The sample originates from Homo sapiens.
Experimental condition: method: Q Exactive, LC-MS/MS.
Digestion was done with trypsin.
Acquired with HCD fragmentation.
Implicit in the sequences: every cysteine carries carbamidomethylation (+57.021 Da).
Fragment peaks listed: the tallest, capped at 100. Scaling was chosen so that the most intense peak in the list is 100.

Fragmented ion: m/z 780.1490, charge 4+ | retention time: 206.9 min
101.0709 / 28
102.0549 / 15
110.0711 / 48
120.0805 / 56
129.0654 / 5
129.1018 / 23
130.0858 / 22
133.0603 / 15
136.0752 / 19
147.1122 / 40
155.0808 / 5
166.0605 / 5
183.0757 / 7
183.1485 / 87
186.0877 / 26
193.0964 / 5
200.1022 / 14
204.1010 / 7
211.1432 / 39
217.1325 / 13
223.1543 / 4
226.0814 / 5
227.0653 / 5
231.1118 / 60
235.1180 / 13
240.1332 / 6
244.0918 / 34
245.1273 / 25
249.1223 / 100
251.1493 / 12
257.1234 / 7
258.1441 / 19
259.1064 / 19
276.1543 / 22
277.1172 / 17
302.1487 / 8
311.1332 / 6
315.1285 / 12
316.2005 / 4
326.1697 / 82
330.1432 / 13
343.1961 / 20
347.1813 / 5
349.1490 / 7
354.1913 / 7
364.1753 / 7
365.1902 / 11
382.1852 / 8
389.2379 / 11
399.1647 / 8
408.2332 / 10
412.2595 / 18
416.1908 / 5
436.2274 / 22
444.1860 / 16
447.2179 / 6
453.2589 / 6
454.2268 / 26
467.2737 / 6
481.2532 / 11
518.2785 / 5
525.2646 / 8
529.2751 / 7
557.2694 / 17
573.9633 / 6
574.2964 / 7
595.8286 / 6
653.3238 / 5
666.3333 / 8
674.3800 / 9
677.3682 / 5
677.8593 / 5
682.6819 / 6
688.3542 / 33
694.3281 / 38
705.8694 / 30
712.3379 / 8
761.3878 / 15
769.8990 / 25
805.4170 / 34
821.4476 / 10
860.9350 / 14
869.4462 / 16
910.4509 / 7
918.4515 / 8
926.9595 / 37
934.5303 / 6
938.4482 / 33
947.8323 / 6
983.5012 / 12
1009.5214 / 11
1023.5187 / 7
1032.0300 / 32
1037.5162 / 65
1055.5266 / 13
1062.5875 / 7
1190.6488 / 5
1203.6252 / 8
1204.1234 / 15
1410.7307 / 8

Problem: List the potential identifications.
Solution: EFANIHPFVPLDQAQGYQQLFRELEK 0.99

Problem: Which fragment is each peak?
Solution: 101.0709: imm(Q) | 102.0549: a1 | 110.0711: imm(H) | 120.0805: imm(F) | 129.1018: y1-H2O | 130.0858: y1-NH3 | 136.0752: imm(Y) | 147.1122: y1 | 183.1485: internal-PL-CO | 186.0877: internal-AN | 200.1022: internal-QA | 211.1432: internal-PL | 217.1325: internal-PF-CO | 223.1543: internal-IH-CO | 235.1180: internal-HP | 244.0918: internal-DQ | 245.1273: internal-PF | 249.1223: a2 | 251.1493: internal-IH | 257.1234: internal-QQ | 258.1441: y2-H2O | 259.1064: b2-H2O | 276.1543: y2 | 277.1172: b2 | 315.1285: internal-DQA | 326.1697: internal-PLD | 330.1432: b3-H2O | 349.1490: internal-QGY | 365.1902: internal-NIH | 382.1852: internal-HPF | 389.2379: y3 | 436.2274: internal-ANIH | 444.1860: b4-H2O | 454.2268: internal-PLDQ | 481.2532: internal-HPFV | 518.2785: y4 | 525.2646: internal-PLDQA | 557.2694: b5-H2O | 595.8286: y9^2 | 653.3238: internal-PLDQAQ | 674.3800: y5 | 688.3542: y17^3 | 694.3281: b6-H2O | 705.8694: y11^2 | 712.3379: b6 | 761.3878: y12-NH3^2 | 769.8990: y12^2 | 805.4170: y13^2 | 821.4476: y6 | 860.9350: y14-NH3^2 | 869.4462: y14^2 | 910.4509: b23^3 | 918.4515: y15-NH3^2 | 926.9595: y15^2 | 934.5303: y7 | 938.4482: b8-H2O | 947.8323: y24^3 | 983.5012: y16^2 | 1023.5187: y17-NH3^2 | 1032.0300: y17^2 | 1037.5162: b9-H2O | 1055.5266: b9 | 1062.5875: y8 | 1190.6488: y9 | 1203.6252: y20^2 | 1204.1234: y20^2 isotope | 1410.7307: y11

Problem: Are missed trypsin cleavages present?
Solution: 1, namely after R22.

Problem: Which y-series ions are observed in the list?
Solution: y1, y2, y3, y4, y5, y6, y7, y8, y9, y11, y12, y13, y14, y15, y16, y17, y20 and y24.

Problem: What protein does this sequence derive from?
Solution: Glycine dehydrogenase (decarboxylating), mitochondrial (GLDC, P23378), residues 575 to 600.